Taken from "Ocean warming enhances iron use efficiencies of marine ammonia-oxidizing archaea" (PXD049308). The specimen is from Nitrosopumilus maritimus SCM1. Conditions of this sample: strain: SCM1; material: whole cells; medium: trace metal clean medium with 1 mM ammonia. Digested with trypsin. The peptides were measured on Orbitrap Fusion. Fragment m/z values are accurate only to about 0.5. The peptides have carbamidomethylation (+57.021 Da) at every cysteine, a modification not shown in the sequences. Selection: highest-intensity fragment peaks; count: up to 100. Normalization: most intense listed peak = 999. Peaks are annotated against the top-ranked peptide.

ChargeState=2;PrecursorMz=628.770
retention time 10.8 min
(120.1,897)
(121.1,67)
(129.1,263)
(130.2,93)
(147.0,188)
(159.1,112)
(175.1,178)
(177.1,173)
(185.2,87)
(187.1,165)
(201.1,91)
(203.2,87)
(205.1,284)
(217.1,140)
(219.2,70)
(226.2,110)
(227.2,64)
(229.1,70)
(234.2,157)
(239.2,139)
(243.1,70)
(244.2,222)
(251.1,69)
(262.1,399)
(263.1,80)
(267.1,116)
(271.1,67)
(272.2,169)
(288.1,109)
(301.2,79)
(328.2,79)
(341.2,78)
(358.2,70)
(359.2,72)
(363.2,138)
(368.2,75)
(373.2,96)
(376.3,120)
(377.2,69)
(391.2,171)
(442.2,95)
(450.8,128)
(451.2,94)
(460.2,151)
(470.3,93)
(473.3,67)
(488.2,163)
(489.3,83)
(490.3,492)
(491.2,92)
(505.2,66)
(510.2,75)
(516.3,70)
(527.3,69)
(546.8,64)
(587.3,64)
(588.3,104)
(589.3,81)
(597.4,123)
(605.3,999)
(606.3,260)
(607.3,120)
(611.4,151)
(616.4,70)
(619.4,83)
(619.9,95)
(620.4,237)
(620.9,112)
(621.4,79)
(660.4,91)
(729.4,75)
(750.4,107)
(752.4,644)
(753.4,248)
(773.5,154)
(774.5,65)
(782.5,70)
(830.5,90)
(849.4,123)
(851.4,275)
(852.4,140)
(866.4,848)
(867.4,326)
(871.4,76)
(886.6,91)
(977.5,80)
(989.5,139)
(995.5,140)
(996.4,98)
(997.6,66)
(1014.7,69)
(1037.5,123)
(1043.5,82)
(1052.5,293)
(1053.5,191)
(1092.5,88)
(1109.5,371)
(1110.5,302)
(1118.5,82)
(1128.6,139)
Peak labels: 175.1: y1 +R, 376.3: y3 +NS, 490.3: y4 +N, 605.3: y5 +D, 752.4: y6 +F, 866.4: y7 +N, 1052.5: y9 +GE, 1109.5: y10 +G, 205.1: b2 +FG, 391.2: b4 +GE, 505.2: b5 +N, 358.2: y3-H2O, 359.2: y3-NH3, 473.3: y4-NH3, 587.3: y5-H2O, 588.3: y5-NH3, 849.4: y7-NH3, 1092.5: y10-NH3, 187.1: b2-H2O, 373.2: b4-H2O, 488.2: b5-NH3, 750.4: b7-NH3, 177.1: a2, 234.2: a3, 363.2: a4, 244.2: b3-H2O or y2-H2O, 262.1: y2 or b3, 995.5: y8 or b9, 619.9: parent-H2O 2+, 491.2: y4 iso1, 606.3: y5 iso1, 753.4: y6 iso1, 867.4: y7 iso1, 1053.5: y9 iso1, 1110.5: y10 iso1
First choice: FGGENFDNNSR - very strong
Elemental formula: C52H73N17O20
Cleavages seen: 8 of 10
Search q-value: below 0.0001
Source protein: Uncharacterized protein (Nmar_0630, A9A397)
Location: 835-845
Observed mass: 1255.525 Da
Residues the ladder does not order: G3-E4, N9-S10